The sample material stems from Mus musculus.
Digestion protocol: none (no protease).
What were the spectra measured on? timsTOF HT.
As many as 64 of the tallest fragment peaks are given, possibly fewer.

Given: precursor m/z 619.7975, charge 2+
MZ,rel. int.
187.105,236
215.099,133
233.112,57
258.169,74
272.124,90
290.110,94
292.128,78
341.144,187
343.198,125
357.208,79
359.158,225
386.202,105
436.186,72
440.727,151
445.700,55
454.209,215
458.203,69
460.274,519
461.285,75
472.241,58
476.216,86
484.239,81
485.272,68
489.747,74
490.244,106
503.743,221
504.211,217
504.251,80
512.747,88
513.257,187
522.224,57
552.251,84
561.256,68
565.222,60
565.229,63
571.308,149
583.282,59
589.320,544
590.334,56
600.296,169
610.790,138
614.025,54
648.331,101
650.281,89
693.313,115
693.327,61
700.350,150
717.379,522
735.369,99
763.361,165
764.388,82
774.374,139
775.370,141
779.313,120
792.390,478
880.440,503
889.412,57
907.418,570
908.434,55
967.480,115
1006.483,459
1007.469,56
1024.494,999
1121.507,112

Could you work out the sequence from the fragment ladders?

For precursor m/z 619.7975 and charge 2+: neutral mass 1237.580 Da.

Beginning at water plus a proton (19.018), read the y ions from the C-terminus:
y2 233.112: +214.094 = a gap (could be D + V, in either order)
y4 460.274: +227.162 = a gap (could be K + V, in either order)
y5 589.320: +129.046 = E
y6 717.379: +128.059 = Q
y7 880.440: +163.061 = Y
y8 967.480: +87.040 = S
y9 1024.494: +57.014 = G
Between the last y ion and the whole peptide (MH+): 214.09 = a gap (could be D + V, in either order)

Beginning at a proton (1.007), read the b ions from the N-terminus:
b2 215.099: +214.092 = a gap (could be D + V, in either order)
b3 272.124: +57.025 = G
b4 359.158: +87.034 = S
b5 522.224: +163.066 = Y
b6 650.281: +128.057 = Q
b7 779.313: +129.032 = E
b8 907.418: +128.105 = K
b9 1006.483: +99.065 = V
b10 1121.507: +115.024 = D
From the last b ion to the whole peptide (MH+ - H2O): 99.07 = V

So far the sequence reads [214.092 Da]GSYQEKVDV, with masses in place of the unread parts.

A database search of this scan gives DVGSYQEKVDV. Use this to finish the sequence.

DV weighs 214.095, for the gap of 214.092.
Peptide mass: 1237.583 Da (calculated).

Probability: 99%
Interpreted peaks: y2 (233.112), y4 (460.274), y5 (589.320), y6 (717.379), y7 (880.440), y7^2 (440.727), y8 (967.480), y8^2 (484.239), y9 (1024.494), y9^2 (512.747), b2 (215.099), b3 (272.124), b4 (359.158), b5 (522.224), b6 (650.281), b7 (779.313), b8 (907.418), b8^2 (454.209), b9 (1006.483), b9^2 (503.743), b10 (1121.507), b10^2 (561.256), y5-H2O (571.308), y6-NH3 (700.350), y9-NH3 (1007.469), b4-H2O (341.144), b5-H2O (504.211), b8-H2O (889.412), b8-NH3^2 (445.700), b10-H2O^2 (552.251), a2 (187.105), parent-H2O^2 (610.790), int(YQ) (292.128), int(KVD) (343.198), int(QEK) (386.202), int(EKVD) (472.241), int(QEKV) (485.272)